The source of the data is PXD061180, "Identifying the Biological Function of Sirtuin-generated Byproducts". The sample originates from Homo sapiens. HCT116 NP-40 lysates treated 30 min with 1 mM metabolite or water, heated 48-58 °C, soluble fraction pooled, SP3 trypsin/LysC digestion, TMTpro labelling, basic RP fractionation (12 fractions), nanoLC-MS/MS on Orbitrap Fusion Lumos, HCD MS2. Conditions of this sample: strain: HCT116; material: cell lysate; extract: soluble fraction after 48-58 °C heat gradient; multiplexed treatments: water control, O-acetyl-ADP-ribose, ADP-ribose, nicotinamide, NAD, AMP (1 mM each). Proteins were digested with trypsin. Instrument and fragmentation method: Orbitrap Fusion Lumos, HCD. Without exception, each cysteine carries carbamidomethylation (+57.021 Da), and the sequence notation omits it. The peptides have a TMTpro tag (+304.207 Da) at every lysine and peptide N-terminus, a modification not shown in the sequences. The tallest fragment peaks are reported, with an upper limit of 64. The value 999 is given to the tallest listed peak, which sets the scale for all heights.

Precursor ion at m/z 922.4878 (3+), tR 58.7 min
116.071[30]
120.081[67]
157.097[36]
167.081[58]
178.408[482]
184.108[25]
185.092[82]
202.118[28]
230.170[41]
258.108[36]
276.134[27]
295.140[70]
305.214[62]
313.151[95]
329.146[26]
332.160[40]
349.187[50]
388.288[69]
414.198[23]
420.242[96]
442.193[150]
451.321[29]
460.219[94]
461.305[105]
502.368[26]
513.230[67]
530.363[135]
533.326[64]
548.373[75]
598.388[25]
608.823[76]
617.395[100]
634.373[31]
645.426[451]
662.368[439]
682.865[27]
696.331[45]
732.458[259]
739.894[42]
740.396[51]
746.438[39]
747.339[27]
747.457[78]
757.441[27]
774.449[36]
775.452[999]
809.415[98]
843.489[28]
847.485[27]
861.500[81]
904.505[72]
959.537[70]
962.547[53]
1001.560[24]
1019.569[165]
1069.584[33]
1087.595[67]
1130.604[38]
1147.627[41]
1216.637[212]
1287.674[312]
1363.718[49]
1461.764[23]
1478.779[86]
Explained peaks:
  775.45 b4+
  645.43 y3+
  662.37 b3+
  1287.67 b9+
  732.46 y4+
  1216.64 b8+
  1019.57 y7+
  442.19 PSQE internal
  530.36 y2-H2O+
  617.40 SPK internal
  420.24 b1+
  313.15 PSQ internal
  460.22 PSFQ internal
  1478.78 y11+
  185.09 PS internal
  861.50 y5+
  747.46 a4+
  548.37 y2+
  959.54 b6+
  295.14 PSQ-H2O internal
  120.08 immonium F
  513.23 PSQEA internal
  1087.60 b7+
  533.33 b2+
  305.21 tag ion
  167.08 PS-H2O internal
  962.55 y6+
  740.40 y11++ 13C
  1363.72 y10-H2O+
  739.89 y11++
  1147.63 y8+
  332.16 PSF internal
  746.44 ESPK internal
  1130.60 y8-NH3+
  157.10 PS-CO internal
  258.11 QE internal
  1069.58 b7-H2O+
  634.37 a3+
  116.07 y1+
  843.49 y5-H2O+
  757.44 b4-H2O+
  276.13 FQ internal
  329.15 QEA internal
  1001.56 y7-H2O+
  1461.76 y11-NH3+
Leading candidate: DLELPSQEAPSFQGTESPKP
Match confidence: confident, 99%
Modifications: only the fixed ones | Error: -0.0 ppm | Explained intensity: 80% | Protein: Inactive rhomboid protein 2 (RHBDF2, Q6PJF5) | Organism: Homo sapiens | Precursor neutral mass: 2764.442 Da | Cleavage: one end was not made by the enzyme | Residues whose order the peaks leave open: P5-S6, P10-F12